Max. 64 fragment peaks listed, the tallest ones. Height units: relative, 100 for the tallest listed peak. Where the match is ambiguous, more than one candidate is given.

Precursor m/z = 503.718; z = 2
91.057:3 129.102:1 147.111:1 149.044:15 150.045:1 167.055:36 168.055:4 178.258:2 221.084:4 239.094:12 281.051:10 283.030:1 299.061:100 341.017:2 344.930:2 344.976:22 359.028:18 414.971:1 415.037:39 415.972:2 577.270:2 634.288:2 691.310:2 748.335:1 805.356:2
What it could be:
1. GGSGGGGGGSSGGR, strong, 90%
PTMs: none; Monoisotopic mass: 1005.4224 Da; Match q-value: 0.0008; Measured neutral mass: 1005.421 Da; Residues whose order the peaks leave open: G1-S3, G8-R14
Peak identities:
| m/z | ion |
|---|---|
| 691.310 | y9 |
| 634.288 | y8 |
| 577.270 | y7 |
| 805.356 | y11 |
| 748.335 | y10 |

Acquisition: Yeast (Saccharomyces cerevisiae) strains expressing HA-tagged Tom40 or a Tom40-18 variant were compared with a pdr5-deletion strain carrying the empty p426-ADH vector, four replicates each. The design likely probes proteins associated with the mitochondrial outer membrane translocase Tom40. The protease used was trypsin. Method used for fragmentation: HCD.